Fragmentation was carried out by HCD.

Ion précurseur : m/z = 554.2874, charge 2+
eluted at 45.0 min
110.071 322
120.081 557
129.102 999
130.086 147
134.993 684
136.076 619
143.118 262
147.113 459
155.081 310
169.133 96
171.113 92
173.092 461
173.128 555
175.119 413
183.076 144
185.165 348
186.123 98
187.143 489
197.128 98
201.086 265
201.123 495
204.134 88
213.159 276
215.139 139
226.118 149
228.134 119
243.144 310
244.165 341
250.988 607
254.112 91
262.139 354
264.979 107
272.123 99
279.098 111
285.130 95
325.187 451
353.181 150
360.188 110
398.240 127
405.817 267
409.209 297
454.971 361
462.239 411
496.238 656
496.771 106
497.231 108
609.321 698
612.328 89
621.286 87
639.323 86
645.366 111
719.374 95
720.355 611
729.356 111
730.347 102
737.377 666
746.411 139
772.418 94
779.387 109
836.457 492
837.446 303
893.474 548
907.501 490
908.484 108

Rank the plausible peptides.
EAAVQLSFDK - firm

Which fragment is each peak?
ion	m/z
imm. F	120.08
y1-H2O	129.10
y1-NH3	130.09
y1	147.11
a2	173.09
b2-H2O	183.08
b2	201.09
b3-H2O	254.11
y2	262.14
b3	272.12
b4-H2O	353.18
y6-H2O++	360.19
y3	409.21
y4	496.24
y5	609.32
b6	612.33
y6-H2O	719.37
y6-NH3	720.36
y6	737.38
y7	836.46
y8	907.50

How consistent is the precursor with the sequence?
The calculated m/z equals 554.2877; accordingly, the error equals -0.5 ppm.

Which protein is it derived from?
Gem-associated protein 8 (GEMIN8, Q9NWZ8), residues 216 to 225.

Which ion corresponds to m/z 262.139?
You are looking at y2 at m/z 262.139, which corresponds to the last 2 residues (DK), charge 1+.

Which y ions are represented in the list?
y1, y2, y3, y4, y5, y6, y7 and y8.